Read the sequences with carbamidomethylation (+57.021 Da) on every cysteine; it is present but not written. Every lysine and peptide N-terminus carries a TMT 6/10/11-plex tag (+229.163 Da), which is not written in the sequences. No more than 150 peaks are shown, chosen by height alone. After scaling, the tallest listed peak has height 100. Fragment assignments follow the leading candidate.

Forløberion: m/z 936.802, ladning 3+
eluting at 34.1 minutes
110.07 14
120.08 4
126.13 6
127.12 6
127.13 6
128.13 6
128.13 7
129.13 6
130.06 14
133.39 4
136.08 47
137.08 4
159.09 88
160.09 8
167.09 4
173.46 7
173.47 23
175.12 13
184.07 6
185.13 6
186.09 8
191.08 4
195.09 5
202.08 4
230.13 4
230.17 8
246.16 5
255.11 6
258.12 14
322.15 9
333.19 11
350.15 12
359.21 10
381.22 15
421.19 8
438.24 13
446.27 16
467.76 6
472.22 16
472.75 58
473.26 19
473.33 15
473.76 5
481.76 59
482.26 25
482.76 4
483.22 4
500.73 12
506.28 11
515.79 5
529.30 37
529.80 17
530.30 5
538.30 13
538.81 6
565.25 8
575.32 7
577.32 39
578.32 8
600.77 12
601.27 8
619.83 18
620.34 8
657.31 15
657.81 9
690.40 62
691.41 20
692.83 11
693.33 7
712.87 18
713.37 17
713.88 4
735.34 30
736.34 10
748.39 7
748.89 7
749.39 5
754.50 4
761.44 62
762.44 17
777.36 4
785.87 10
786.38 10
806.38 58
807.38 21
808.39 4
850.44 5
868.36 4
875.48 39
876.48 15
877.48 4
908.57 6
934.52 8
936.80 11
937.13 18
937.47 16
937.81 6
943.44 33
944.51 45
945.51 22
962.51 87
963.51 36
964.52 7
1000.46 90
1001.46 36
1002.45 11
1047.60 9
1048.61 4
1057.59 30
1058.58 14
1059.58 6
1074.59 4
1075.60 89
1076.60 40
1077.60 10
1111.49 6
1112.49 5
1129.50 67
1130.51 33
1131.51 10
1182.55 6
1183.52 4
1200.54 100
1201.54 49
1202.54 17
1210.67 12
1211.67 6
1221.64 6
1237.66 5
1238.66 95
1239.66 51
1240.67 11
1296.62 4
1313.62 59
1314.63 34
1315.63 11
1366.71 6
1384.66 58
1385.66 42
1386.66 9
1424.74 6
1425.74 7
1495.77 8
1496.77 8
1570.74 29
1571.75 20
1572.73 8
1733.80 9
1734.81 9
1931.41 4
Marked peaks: [(175.12, "y1"), (246.16, "y2"), (333.19, "y3"), (446.27, "y4"), (575.32, "y5"), (735.34, "y6"), (806.38, "y7"), (943.44, "y8"), (472.22, "y8++"), (1000.46, "y9"), (500.73, "y9++"), (1129.50, "y10"), (565.25, "y10++"), (1200.54, "y11"), (600.77, "y11++"), (1313.62, "y12"), (657.31, "y12++"), (1384.66, "y13"), (692.83, "y13++"), (1570.74, "y14"), (785.87, "y14++"), (1733.80, "y15"), (359.21, "b1"), (506.28, "b2"), (577.32, "b3"), (690.40, "b4"), (761.44, "b5"), (875.48, "b6"), (962.51, "b7"), (1075.60, "b8"), (1238.66, "b9"), (1424.74, "b10"), (1495.77, "b11"), (1111.49, "y10-H2O"), (1183.52, "y11-NH3"), (777.36, "y14-NH3++"), (1057.59, "b8-H2O"), (1221.64, "b9-NH3"), (934.52, "a7"), (1047.60, "a8"), (1210.67, "a9"), (936.80, "parent+++"), (167.09, "GH-CO internal"), (184.07, "NS-H2O internal"), (185.13, "AL internal"), (186.09, "AN internal"), (195.09, "GH internal"), (202.08, "NS internal"), (230.13, "WA-CO internal"), (258.12, "WA internal"), (322.15, "YW-CO internal"), (350.15, "YW internal"), (421.19, "YWA internal"), (110.07, "imm. H"), (120.08, "imm. F"), (136.08, "imm. Y"), (159.09, "imm. W"), (230.17, "cleaved tag"), (126.13, "tag reporter"), (127.12, "tag reporter"), (127.13, "tag reporter"), (128.13, "tag reporter"), (128.13, "tag reporter"), (129.13, "tag reporter"), (137.08, "imm. Y isotope"), (160.09, "imm. W isotope"), (578.32, "b3 isotope"), (601.27, "y11++ isotope"), (657.81, "y12++ isotope"), (691.41, "b4 isotope"), (693.33, "y13++ isotope"), (736.34, "y6 isotope"), (762.44, "b5 isotope"), (786.38, "y14++ isotope"), (807.38, "y7 isotope"), (808.39, "y7 2nd isotope"), (876.48, "b6 isotope"), (877.48, "b6 2nd isotope"), (937.13, "parent+++ isotope"), (937.47, "parent+++ 2nd isotope"), (963.51, "b7 isotope"), (964.52, "b7 2nd isotope"), (1001.46, "y9 isotope"), (1048.61, "a8 isotope"), (1058.58, "b8-H2O isotope"), (1059.58, "b8-H2O 2nd isotope"), (1076.60, "b8 isotope"), (1077.60, "b8 2nd isotope"), (1112.49, "y10-H2O isotope"), (1130.51, "y10 isotope"), (1131.51, "y10 2nd isotope"), (1201.54, "y11 isotope"), (1202.54, "y11 2nd isotope"), (1211.67, "a9 isotope"), (1239.66, "b9 isotope"), (1240.67, "b9 2nd isotope"), (1314.63, "y12 isotope"), (1315.63, "y12 2nd isotope"), (1385.66, "y13 isotope"), (1386.66, "y13 2nd isotope"), (1425.74, "b10 isotope"), (1496.77, "b11 isotope"), (1571.75, "y14 isotope"), (1734.81, "y15 isotope")]
Possible peptides: {"EFALANSLYWALAEGHACEISAR": "secure"}
Elemental formula: C123[13C]4H191N32[15N]O37S; Calculated monoisotopic mass: 2807.3904 Da; Matched intensity: 79%; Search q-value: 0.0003; Protein's organism: Chaetomium thermophilum; Order taken from the database: none

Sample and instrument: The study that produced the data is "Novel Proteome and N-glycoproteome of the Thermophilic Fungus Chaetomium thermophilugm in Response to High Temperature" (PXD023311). The sample analysed here came from Thermochaetoides thermophila. Sample details: strain: CGMCC 3.17990; material: mycelium; medium: CCM medium; time: 3 days growth; temperature: 30, 50 and 55 °C mixed in one TMT set; fraction: 11. Peptides were produced with trypsin as the protease. Instrument = Q Exactive Plus; fragmentation = HCD.